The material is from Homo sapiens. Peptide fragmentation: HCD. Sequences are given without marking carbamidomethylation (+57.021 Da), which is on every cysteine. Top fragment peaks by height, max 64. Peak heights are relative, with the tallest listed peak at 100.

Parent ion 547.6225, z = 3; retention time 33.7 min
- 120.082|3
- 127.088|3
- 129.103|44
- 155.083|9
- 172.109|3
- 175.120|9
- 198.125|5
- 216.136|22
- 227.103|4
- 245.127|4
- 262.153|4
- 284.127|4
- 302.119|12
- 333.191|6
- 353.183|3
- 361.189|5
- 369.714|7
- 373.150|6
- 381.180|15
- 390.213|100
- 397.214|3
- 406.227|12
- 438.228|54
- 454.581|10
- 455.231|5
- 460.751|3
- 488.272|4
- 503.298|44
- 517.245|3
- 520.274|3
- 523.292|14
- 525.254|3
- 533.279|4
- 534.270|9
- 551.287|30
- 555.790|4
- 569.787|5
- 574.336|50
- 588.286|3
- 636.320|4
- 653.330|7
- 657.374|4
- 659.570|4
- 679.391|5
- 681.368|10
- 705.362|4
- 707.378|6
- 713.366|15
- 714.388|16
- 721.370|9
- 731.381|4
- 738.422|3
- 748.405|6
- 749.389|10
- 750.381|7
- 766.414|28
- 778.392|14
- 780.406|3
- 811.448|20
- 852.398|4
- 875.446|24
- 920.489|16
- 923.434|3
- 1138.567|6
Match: SKPGPEGLPGM[Oxidation]ALGASR
Chance of being right: 0.98
Mods: oxidation on M11 | Chemical formula: C69H117N21O23S | Calculated mass: 1639.8352 Da | Intensity explained: 77% | Bonds covered: 11 of 16 | Protein's organism: Homo sapiens
Matched peaks: 175.120 = y1, 262.153 = y2, 333.191 = y3, 390.213 = y4, 503.298 = y5, 574.336 = y6, 721.370 = y7, 361.189 = y7 2+, 778.392 = y8, 875.446 = y9, 438.228 = y9 2+, 713.366 = y15 2+, 216.136 = b2, 653.330 = b7, 766.414 = b8, 920.489 = b10, 460.751 = b10 2+, 534.270 = b11 2+, 1138.567 = b12, 569.787 = b12 2+, 245.127 = y2-NH3, 657.374 = y7-CH4SO, 811.448 = y9-CH4SO, 406.227 = y9-CH4SO 2+, 681.368 = y15-CH4SO 2+, 198.125 = b2-H2O, 353.183 = b4-NH3, 748.405 = b8-H2O, 749.389 = b8-NH3, 738.422 = a8, 127.088 = internal-PG-CO, 155.083 = internal-PG, 227.103 = internal-PE, 284.127 = internal-GPE, 302.119 = internal-PGM[Oxidation], 381.180 = internal-PGPE, 397.214 = internal-PEGL, 551.287 = internal-PGPEGL